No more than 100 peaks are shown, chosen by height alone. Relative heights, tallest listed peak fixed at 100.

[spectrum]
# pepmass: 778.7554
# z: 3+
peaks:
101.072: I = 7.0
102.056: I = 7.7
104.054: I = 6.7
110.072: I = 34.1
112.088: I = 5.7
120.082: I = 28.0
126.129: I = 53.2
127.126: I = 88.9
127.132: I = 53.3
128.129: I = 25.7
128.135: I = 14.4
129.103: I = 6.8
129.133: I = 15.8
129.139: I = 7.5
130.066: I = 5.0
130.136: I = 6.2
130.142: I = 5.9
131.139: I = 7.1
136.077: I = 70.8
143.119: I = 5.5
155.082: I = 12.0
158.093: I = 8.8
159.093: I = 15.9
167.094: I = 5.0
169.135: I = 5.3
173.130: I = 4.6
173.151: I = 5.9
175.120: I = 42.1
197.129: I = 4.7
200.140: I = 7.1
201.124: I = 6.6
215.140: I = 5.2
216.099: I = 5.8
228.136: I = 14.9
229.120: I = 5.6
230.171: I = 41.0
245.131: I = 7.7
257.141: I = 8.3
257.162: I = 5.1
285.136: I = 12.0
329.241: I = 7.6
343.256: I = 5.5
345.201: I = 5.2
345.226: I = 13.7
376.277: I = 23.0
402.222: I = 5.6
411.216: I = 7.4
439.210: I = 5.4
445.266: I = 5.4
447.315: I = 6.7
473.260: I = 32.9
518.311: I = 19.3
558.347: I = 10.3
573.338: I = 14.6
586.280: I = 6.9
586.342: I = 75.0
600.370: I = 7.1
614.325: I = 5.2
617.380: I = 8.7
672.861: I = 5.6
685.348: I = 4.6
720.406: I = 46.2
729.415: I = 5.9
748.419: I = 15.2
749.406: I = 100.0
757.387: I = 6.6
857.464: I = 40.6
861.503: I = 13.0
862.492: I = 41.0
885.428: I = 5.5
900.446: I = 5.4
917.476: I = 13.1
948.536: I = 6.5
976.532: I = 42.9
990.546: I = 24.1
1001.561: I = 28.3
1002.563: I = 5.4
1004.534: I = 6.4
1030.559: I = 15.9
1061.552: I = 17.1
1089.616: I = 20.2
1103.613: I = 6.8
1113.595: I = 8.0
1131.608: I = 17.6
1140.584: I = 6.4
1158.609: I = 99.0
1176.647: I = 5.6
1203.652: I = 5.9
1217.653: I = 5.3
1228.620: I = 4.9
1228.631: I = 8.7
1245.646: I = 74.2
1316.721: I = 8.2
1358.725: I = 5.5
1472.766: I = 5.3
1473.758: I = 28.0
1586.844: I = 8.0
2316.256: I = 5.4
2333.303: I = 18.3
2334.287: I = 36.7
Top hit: [TMT6plex]-DGALYLNLSPGFHFVEAVR (99%)
Calculated monoisotopic mass: 2333.2371 Da
Precursor mass error: +3.1 ppm
Share of listed intensity explained: 73%
From protein: Flp pilus assembly ATPase (cpaE2, Q0K4T7)
Position in protein: 185-203
Protein's organism: Cupriavidus necator
Residues whose order the peaks leave open: V15-E16, A17-V18
Fragment ions:
175.12 y1
345.23 y3
573.34 y5
720.41 y6
857.46 y7
1004.53 y8
1061.55 y9
1158.61 y10
1245.65 y11
1358.73 y12
1472.77 y13
345.20 b1
402.22 b2
473.26 b3
586.34 b4
749.41 b5
862.49 b6
976.53 b7
1089.62 b8
1176.65 b9
158.09 y1-NH3
257.16 y2-NH3
1228.62 y11-NH3
614.33 y11-H2O^2
445.27 a3
558.35 a4
948.54 a7
155.08 int(PG)
173.13 int(LS-CO)
200.14 int(LN-CO)
201.12 int(LS)
228.14 int(LN)
229.12 int(VE)
257.14 int(FH-CO)
285.14 int(FH)
439.21 int(PGFH)
586.28 int(PGFHF)
685.35 int(PGFHFV)
102.06 Imm-E
110.07 Imm-H
112.09 Imm-R-NH3
120.08 Imm-F
136.08 Imm-Y
230.17 cleaved tag
126.13 tag reporter
127.13 tag reporter
127.13 tag reporter
128.13 tag reporter
128.14 tag reporter
129.13 tag reporter
129.14 tag reporter
130.14 tag reporter
130.14 tag reporter
131.14 tag reporter

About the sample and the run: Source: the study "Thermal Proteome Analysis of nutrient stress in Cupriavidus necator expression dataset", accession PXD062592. Organism of origin: Cupriavidus necator H16. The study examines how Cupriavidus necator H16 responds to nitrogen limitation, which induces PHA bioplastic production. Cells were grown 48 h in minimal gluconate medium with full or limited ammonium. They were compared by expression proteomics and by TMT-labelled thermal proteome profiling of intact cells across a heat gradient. Recorded for this sample: strain: H16; material: cells. The peptides result from digestion with trypsin. Instrument: Q Exactive. The peak lists were processed by MaxQuant, which moves fragments of known charge to their 1+ m/z.